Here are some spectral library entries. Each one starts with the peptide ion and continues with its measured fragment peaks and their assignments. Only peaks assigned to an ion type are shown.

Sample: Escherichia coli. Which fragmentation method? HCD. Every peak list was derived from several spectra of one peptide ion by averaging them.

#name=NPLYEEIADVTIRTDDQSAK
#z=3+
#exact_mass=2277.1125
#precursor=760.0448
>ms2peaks
1419.711   21% "y13"
1233.641   17% "y11"
1134.583   19% "y10"
1034.020   18% "y18(2+)"
977.479   100% "y17(2+)"
895.945   69% "y16(2+)"
886.939   19% "y16-H2O(2+)"
831.423   48% "y15(2+)"
767.404   28% "y14(2+) isotope"
766.901   26% "y14(2+)"
710.360   32% "y13(2+)"
617.325   31% "y11(2+)"
548.271   25% "y5"
433.244   25% "y4"
422.156   23% "internal-YEE"
325.188   69% "b3"
314.173   21% "internal-EIA"
308.161   56% "b3-NH3"
307.177   29% "b3-H2O"
305.183   18% "y3"
212.104   44% "b2"
201.124   28% "y2-NH3"
195.077   23% "b2-NH3"
Reliability: 0.99

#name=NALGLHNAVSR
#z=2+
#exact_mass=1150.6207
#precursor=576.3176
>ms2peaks
966.546   9% "y9"
853.462   39% "y8"
796.440   7% "y7"
683.358   36% "y6"
546.299   31% "y5"
483.778   17% "y9(2+)"
432.259   11% "y4"
427.235   11% "y8(2+)"
398.724   6% "y7(2+)"
361.221   10% "y3"
356.193   9% "b4"
342.182   29% "y6(2+)"
339.167   7% "b4-NH3"
323.145   6% "internal-HNA"
299.172   17% "b3"
282.145   6% "b3-NH3"
262.151   9% "y2"
258.144   8% "internal-AVS"
252.109   8% "internal-HN"
245.124   10% "y2-NH3"
240.134   9% "internal-AVS-H2O"
186.087   53% "b2"
175.119   46% "y1"
158.092   75% "a2"
112.087   7% "immonium R-NH3"
110.071   53% "immonium H"
87.055   11% "a1"
86.097   100% "immonium L/I"
Reliability: 0.99